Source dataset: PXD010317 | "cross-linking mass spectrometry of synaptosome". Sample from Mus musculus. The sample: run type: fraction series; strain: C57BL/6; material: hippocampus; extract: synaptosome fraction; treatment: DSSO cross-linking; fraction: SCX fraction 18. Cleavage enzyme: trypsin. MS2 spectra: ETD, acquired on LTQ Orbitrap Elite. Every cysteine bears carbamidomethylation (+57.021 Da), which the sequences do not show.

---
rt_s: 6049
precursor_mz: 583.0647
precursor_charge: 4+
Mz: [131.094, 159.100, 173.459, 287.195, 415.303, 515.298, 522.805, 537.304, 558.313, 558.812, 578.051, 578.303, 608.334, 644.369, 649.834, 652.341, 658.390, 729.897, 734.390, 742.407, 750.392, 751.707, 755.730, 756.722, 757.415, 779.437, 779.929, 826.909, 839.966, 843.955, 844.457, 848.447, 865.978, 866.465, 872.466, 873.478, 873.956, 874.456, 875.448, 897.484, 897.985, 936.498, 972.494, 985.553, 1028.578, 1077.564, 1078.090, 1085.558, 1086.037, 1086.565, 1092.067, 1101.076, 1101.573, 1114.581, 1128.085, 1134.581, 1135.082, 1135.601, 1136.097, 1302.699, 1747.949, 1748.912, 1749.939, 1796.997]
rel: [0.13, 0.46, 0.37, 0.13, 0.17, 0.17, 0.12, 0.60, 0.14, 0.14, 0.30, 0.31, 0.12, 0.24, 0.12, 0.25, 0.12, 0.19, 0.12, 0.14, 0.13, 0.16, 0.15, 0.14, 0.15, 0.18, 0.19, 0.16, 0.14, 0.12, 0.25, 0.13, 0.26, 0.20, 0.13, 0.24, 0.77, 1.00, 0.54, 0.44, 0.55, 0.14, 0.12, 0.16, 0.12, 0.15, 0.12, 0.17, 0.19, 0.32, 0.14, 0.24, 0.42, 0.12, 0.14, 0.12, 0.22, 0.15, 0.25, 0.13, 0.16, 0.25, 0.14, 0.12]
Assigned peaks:
mz,ion
159.100,z1
644.369,z6
872.466,z8
1028.578,z9
558.313,z10++
839.966,z15++
897.484,z16++
537.304,c5
652.341,c6
848.447,c8
608.334,c11++
1302.699,c12
729.897,c13++
779.437,c14++
843.955,c15++
985.553,c18++
1086.565,c20++
750.392,c7-H
558.812,z10++ M+1
897.985,z16++ M+1
Rank 1: YVGSLDVPRPNSRVEIVAAMR [confident, 99%]
Modified residues: none; Formula: C101H169N31O30S; Calculated mass: 2328.2372 Da; Observed mass: 2328.230 Da